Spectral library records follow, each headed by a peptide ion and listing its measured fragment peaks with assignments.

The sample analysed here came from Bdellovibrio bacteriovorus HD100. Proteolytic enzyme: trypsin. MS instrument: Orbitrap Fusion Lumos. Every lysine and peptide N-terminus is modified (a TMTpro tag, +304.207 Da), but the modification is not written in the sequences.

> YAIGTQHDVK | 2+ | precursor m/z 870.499
226.822;17.41
230.170;17.28
233.180;7.72
305.214;17.84 intact tag
388.288;4.04
440.283;16.30 a1
451.319;52.45 y1
468.277;58.84 b1
511.322;6.52 a2
539.221;5.03
539.314;71.03 b2
544.804;5.51 y7(2+)
550.388;62.59 y2
595.809;15.90 b8(2+)
601.346;5.24 y8(2+)
624.401;10.17 a3
636.861;9.10 y9(2+)
638.286;4.61
652.306;5.58
652.398;50.02 b3
665.415;41.53 y3
709.420;20.18 b4
718.395;3.75
723.342;5.53
751.369;4.18
782.470;3.80 a5
792.456;3.91 b5-H2O
802.474;47.75 y4
810.468;17.89 b5
822.410;5.71
827.492;5.83
861.494;25.02 parent-H2O(2+)
910.535;6.42 a6
913.507;8.16 y5-NH3
920.515;7.24 b6-H2O
928.467;4.57
930.533;11.96 y5
931.475;4.00
938.526;31.02 b6
1030.482;5.37
1031.582;12.64 y6
1033.487;4.43
1035.493;3.95
1047.591;8.43 a7
1070.586;4.08 y7-H2O
1075.581;14.75 b7
1088.601;52.70 y7
1112.591;4.82
1132.557;4.22
1134.563;4.31
1190.611;59.84 b8
1201.684;21.52 y8
1261.682;6.92 a9
1272.723;28.72 y9
1289.682;23.79 b9
1425.740;4.85
1435.785;11.48
1510.827;10.78
1561.835;11.43
1564.846;10.63
1578.857;55.74
1579.856;87.26
1582.867;100.00
1584.873;59.49
Match confidence: almost certain

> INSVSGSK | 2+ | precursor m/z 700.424
226.813;5.05
226.829;9.85
230.170;18.88
232.177;5.06
233.180;7.43
305.214;28.45 intact tag
388.288;5.57
390.304;28.27 a1
418.299;48.29 b1
451.320;18.60 y1
504.346;4.17 a2
522.273;3.18
532.342;17.06 b2
538.353;11.92 y2
591.308;3.03
591.380;6.08 a3
595.374;22.24 y3
616.361;6.37
619.374;22.16 b3
669.417;25.42
682.406;43.79 y4
690.447;9.25 a4
691.919;15.06
692.411;20.49
718.442;23.54 b4
722.472;3.96
745.412;2.26
781.475;7.69 y5
782.478;8.61
805.388;2.33
805.473;14.79 b5
806.477;16.33
822.417;3.38
826.426;2.55
862.493;3.47 b6
863.498;5.19
868.509;11.18 y6
869.507;12.17 y6 iso1
932.517;3.23
949.525;6.17 b7
950.527;10.83
965.531;3.08 y7-NH3
967.534;3.92
968.539;5.66
982.547;17.89 y7
983.552;41.72
994.521;2.87
1008.527;2.38
1095.633;4.21
1096.635;14.79
1167.672;2.99
1168.671;7.46
1171.680;13.39
1176.697;3.95
1180.698;5.25
1182.705;8.27
1222.694;10.11
1228.699;13.13
1238.706;13.27
1239.709;84.10
1240.708;100.00
1242.714;16.33
1243.717;79.75
1245.725;98.36
Match confidence: almost certain